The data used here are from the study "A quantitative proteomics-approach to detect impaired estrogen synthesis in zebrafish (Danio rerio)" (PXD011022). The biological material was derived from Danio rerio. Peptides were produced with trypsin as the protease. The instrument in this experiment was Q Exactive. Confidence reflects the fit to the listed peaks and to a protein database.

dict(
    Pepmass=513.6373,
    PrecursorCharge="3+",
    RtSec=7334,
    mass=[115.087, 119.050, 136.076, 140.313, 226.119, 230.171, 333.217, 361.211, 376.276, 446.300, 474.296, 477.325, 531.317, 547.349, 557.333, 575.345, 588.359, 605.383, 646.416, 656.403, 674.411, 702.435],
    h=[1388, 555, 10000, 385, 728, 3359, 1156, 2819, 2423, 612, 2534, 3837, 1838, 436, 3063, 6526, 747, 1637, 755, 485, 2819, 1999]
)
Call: (+229.16)-MLTVYPQTK(+229.16), confident, 99%
Molecular formula: C65[13C]8H121N13[15N]2O18S
Calculated mass: 1537.8944 Da
Precursor error: -2.8 ppm
Share of listed intensity explained: 92%
Backbone bonds with an ion: 8 of 8
Observed mass: 1537.890 Da
Order taken from the database: none
Peak assignments: 136.076 imm Y, 226.119 int. PQ, 230.171 tag ion, 333.217 a1, 361.211 b1, 376.276 y1, 446.300 a2, 474.296 b2, 477.325 y2, 547.349 a3, 557.333 b3-H2O, 575.345 b3, 588.359 y3-NH3, 605.383 y3, 646.416 a4, 656.403 b4-H2O, 674.411 b4, 702.435 y4